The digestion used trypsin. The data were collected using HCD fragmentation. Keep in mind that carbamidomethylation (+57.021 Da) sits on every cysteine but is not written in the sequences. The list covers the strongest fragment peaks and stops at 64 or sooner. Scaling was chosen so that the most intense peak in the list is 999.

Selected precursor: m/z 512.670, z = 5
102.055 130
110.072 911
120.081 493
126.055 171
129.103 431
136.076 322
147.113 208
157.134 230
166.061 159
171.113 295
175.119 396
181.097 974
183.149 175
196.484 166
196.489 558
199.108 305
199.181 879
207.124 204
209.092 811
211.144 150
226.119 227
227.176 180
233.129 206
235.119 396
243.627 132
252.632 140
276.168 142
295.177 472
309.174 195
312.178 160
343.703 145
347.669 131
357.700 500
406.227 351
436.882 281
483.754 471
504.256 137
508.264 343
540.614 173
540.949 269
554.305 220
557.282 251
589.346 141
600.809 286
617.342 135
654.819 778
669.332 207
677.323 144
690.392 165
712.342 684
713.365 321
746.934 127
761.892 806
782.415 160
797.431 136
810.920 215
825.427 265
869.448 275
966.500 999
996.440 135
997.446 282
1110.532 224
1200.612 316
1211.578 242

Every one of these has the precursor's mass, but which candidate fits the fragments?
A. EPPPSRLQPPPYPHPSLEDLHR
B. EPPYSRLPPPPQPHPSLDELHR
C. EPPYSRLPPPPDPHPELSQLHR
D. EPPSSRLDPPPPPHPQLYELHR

B

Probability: 99%
Explained peaks: 102.055 (a1), 110.072 (Imm-H), 136.076 (Imm-Y), 175.119 (y1), 183.149 (int(LP-CO)), 199.108 (a2), 207.124 (int(PH-CO)), 209.092 (b2-H2O), 211.144 (int(LP)), 226.119 (int(PQ)), 235.119 (int(PH)), 312.178 (y2), 483.754 (y8++), 504.256 (int(PYSR)), 508.264 (y13+++), 540.614 (y14+++), 540.949 (y14+++ isotope), 554.305 (y4), 557.282 (int(PPQPH)), 600.809 (y10++), 617.342 (int(PYSRL)), 669.332 (y5), 712.342 (b6-H2O), 713.365 (y12++), 761.892 (y13++), 782.415 (y6), 825.427 (b7-H2O), 869.448 (y7), 966.500 (y8), 1200.612 (y10)